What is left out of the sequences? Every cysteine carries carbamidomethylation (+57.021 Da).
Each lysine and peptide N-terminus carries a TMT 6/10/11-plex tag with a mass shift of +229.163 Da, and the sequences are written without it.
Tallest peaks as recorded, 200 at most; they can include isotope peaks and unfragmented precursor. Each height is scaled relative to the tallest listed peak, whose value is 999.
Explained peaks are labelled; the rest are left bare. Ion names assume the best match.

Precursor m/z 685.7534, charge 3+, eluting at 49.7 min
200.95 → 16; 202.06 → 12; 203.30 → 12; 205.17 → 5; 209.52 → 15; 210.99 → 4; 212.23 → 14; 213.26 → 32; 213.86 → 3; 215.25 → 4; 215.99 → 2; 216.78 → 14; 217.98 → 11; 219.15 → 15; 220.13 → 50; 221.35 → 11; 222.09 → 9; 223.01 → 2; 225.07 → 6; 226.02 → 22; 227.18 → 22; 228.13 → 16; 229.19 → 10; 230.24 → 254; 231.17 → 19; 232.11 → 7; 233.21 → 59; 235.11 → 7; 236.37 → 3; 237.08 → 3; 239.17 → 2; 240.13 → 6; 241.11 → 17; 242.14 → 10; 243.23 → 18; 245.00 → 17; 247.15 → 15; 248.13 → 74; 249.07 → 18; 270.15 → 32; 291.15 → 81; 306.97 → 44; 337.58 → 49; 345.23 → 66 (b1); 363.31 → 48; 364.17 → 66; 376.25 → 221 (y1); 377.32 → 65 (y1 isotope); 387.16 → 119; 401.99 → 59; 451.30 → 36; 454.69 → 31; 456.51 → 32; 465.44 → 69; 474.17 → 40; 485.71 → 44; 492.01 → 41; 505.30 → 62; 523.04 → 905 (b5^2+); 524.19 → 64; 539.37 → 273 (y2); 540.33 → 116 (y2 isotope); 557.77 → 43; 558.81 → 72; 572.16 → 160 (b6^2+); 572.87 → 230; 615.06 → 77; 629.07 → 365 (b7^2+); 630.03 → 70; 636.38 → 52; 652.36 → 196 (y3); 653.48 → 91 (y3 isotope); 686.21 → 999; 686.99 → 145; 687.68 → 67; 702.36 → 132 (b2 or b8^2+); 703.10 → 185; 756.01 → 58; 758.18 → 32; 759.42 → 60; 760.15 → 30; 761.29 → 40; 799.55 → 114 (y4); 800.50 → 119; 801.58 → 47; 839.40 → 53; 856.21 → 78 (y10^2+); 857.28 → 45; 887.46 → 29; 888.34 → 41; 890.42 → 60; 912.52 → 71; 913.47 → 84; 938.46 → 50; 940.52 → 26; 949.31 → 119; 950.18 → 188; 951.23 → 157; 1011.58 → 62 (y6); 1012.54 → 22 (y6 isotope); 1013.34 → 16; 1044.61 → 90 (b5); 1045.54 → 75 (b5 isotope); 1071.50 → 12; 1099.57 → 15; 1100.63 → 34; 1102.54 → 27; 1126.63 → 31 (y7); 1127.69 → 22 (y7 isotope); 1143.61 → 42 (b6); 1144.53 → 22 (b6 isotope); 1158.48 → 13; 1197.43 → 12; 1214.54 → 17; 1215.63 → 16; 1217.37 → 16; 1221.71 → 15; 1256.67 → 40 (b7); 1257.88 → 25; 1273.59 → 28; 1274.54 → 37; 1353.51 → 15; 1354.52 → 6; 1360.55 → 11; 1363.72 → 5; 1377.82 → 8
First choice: DKVQDVLFLYK
How sure: secure, 99%
Mods: only the fixed ones; Calculated mass: 2054.2384 Da; Matched intensity: 37%; Backbone bonds with an ion: 8 of 10; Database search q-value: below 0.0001; Species: Mus musculus; Precursor neutral mass: 2054.238 Da; Order not shown by the fragments: K2-Q4

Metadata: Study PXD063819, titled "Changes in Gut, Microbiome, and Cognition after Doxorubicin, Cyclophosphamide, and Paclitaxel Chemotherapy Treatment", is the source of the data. The sample under study is from Mus musculus. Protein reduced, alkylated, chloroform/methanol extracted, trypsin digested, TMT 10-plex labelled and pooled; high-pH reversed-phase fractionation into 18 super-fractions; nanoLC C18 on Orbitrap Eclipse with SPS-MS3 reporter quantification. The protease here was trypsin. Which instrument? Orbitrap Eclipse. Expect fragment mass errors of up to 0.5 m/z.